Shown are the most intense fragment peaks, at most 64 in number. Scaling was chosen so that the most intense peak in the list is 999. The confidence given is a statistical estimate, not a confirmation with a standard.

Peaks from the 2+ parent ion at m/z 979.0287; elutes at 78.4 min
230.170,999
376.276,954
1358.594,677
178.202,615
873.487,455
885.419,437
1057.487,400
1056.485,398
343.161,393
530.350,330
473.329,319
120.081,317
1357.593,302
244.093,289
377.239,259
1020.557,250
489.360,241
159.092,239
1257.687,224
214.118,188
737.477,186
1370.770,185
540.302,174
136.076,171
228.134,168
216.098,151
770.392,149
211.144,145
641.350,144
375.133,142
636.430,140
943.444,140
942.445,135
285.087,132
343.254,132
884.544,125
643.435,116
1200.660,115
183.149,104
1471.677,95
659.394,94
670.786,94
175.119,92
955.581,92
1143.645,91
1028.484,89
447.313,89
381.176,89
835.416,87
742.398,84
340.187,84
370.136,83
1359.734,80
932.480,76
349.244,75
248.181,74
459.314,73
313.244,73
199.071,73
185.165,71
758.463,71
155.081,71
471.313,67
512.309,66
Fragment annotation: 120.081 imm. F; 214.118 b2; 228.134 int. IGG; 230.170 whole tag; 343.161 b3; 375.133 int. NEM; 376.276 y1; 489.360 y2; 636.430 y3; 737.477 y4; 884.544 y5; 955.581 y6; 1056.485 b11-NH3; 1057.487 b11-NH3 13C; 1143.645 y8; 1200.660 y9; 1257.687 y10; 1370.770 y11
Proposed sequence: VNEMIIGGGMAFTFLK(tmt) 99%
Calculated mass: 1956.0416 Da
Cleavages seen: 12 of 15
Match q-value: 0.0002
From protein: Phosphoglycerate kinase 1 (Pgk1, P09411)
Location: 231-246
Organism: Mus musculus

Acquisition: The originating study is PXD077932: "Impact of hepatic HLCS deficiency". The sample was obtained from Mus musculus. Recorded for this sample: run type: fraction series; material: liver; genotype: Hlcs floxed; time: 24 h fasted; tmt mix: eGFP-injected control and iCre-injected Hlcs liver knockout; fraction: 11. Digested with trypsin. Note that the data were acquired on Orbitrap Fusion Lumos with HCD fragmentation.